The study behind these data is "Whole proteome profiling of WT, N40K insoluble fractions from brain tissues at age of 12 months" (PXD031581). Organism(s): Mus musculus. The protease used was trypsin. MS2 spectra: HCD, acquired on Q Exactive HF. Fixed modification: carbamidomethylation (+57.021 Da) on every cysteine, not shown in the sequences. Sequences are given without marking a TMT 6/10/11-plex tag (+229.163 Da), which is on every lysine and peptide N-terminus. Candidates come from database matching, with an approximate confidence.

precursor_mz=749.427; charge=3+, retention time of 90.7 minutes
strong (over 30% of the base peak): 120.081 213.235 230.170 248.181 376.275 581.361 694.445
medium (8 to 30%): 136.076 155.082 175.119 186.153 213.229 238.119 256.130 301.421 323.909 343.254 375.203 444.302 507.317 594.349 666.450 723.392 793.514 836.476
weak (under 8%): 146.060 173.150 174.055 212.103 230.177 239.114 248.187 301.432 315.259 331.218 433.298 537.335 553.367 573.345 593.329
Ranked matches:
#1 ITHLVPGTFSQLESMK (99%)
PTMs: only the fixed ones; Backbone bonds with an ion: 10 of 15; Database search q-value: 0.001; Species: Mus musculus
Ions assigned: immonium F = 120.081 | internal PG = 155.082 | intact tag = 230.170 | internal PGT-H2O = 238.119 | internal TH = 239.114 | internal PGT = 256.130 | a1 = 315.259 | b1 = 343.254 | y1 = 376.275 | b2 = 444.302 | y2 = 507.317 | a3 = 553.367 | b3 = 581.361 | y3 = 594.349 | a4 = 666.450 | b4 = 694.445 | y4 = 723.392 | b5 = 793.514 | y5 = 836.476